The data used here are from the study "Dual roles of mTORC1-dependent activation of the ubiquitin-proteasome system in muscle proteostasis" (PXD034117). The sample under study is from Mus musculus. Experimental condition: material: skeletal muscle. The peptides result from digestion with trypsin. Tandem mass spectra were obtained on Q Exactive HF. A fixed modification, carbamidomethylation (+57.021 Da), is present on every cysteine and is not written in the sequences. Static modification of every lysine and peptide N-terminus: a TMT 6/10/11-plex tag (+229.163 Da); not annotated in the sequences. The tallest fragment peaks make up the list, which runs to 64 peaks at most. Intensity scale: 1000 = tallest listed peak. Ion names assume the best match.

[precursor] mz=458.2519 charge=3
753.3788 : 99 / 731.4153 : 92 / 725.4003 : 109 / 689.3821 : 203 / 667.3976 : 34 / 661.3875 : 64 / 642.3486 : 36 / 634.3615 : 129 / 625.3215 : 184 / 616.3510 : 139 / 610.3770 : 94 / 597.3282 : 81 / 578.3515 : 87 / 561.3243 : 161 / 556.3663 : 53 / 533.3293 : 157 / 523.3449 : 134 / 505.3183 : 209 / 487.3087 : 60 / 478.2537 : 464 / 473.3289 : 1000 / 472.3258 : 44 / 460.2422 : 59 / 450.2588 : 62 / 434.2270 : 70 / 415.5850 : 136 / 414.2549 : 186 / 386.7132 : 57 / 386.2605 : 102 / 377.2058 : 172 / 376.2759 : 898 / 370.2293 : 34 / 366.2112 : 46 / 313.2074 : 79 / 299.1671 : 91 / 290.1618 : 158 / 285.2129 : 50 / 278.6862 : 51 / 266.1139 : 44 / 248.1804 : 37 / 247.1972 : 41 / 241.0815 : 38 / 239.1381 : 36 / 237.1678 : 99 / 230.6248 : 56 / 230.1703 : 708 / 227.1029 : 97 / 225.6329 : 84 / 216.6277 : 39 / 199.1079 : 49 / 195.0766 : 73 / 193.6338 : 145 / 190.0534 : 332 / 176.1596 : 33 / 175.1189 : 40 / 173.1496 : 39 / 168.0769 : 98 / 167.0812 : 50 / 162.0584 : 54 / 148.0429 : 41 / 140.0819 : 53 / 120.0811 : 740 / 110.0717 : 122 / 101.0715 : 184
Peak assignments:
376.2759	y1
473.3289	y2
237.1678	y2^2+
299.1671	y5^3+
377.2058	b1
478.2537	b2
625.3215	b3
753.3788	b4
556.3663	y3-CH4SO
414.2549	b2-CH4SO
460.2422	b2-H2O
561.3243	b3-CH4SO
689.3821	b4-CH4SO
450.2588	a2
597.3282	a3
101.0715	imm(Q)
120.0811	imm(F)
230.1703	intact tag
Peptide: M[+15.9949]TFQM[+15.9949]PK
Est. probability: 99%
Mods: oxidation on M1 and oxidation on M5
Elemental formula: C55[13C]8H103N11[15N]2O16S2
Calculated monoisotopic mass: 1371.7296 Da
Precursor mass error: +3.1 ppm
Matched intensity: 59%
Bonds covered: 6 of 6
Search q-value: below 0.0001
Source protein: Myozenin-1 (Myoz1, Q9JK37)
Location: 235-241
Organism: Mus musculus
Neutral mass: 1371.734 Da
Order taken from the database: none